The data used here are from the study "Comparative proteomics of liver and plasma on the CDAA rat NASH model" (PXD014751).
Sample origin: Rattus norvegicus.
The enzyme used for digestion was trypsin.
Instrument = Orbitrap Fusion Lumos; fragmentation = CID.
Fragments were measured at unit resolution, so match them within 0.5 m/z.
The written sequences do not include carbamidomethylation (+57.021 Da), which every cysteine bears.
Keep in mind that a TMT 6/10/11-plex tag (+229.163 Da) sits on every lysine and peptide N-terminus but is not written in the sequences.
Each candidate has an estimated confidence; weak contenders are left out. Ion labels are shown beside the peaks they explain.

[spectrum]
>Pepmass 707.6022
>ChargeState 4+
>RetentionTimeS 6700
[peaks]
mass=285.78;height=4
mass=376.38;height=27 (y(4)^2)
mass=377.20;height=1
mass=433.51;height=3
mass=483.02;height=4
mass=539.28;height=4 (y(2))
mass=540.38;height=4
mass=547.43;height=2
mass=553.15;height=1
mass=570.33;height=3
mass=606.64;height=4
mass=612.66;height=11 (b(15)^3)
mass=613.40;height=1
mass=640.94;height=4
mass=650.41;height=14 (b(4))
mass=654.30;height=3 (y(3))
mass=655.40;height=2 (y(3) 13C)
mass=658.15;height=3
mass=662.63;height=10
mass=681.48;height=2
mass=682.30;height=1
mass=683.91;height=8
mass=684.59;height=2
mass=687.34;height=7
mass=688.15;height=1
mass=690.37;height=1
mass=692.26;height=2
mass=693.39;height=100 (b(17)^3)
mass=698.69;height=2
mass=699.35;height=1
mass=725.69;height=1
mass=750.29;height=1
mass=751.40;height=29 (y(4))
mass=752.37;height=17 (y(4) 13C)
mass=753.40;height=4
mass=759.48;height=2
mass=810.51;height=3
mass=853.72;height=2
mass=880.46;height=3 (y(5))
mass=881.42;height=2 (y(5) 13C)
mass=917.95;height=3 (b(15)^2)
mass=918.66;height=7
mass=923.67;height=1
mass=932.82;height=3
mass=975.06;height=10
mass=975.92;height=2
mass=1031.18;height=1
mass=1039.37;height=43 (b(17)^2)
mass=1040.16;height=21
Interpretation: VHSPSGAVEECHVSELEPDKY
Confidence: confident, 99%
Alternatives: none in contention
Molecular formula: C117[13C]8H193N29[15N]2O41S; Error: -3.6 ppm; Explained intensity: 67%; Bond coverage: 6 of 20; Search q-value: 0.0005; Species: Rattus norvegicus; Neutral mass: 2826.380 Da; Cleavage: one end was not made by the enzyme